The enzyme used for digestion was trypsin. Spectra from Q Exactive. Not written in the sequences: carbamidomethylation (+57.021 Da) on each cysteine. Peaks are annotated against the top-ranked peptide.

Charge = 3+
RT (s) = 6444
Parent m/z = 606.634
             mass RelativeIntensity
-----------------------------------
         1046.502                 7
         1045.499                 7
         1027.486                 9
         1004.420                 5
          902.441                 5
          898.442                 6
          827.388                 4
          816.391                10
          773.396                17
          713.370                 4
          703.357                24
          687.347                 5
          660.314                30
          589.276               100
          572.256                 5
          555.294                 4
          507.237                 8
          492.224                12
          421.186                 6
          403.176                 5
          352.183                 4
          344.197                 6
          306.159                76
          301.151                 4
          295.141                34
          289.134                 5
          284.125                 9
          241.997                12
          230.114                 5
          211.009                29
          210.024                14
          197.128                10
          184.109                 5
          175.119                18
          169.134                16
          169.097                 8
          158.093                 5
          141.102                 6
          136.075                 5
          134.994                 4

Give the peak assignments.
y1 175.119
y2 306.159
y3 421.186
y4 492.224
y5 589.276
y5++ 295.141
y6 660.314
y7 773.396
y8 902.441
b3 230.114
b12 1045.499
y1-NH3 158.093
y2-NH3 289.134
y3-H2O 403.176
y10-NH3++ 507.237
b6-H2O 555.294
b11-H2O 898.442
b12-H2O 1027.486
AP-CO internal 141.102
AP internal 169.097
PV-CO internal 169.134
PV internal 197.128
PAD internal 284.125
PVF internal 344.197
b12 isotope 1046.502

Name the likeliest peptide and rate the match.
1. AGTPVFSAGGAEIAPADMR (prob. 0.99)

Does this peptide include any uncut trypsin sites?
Zero missed sites.

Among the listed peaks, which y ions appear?
y1, y2, y3, y4, y5, y6, y7 and y8.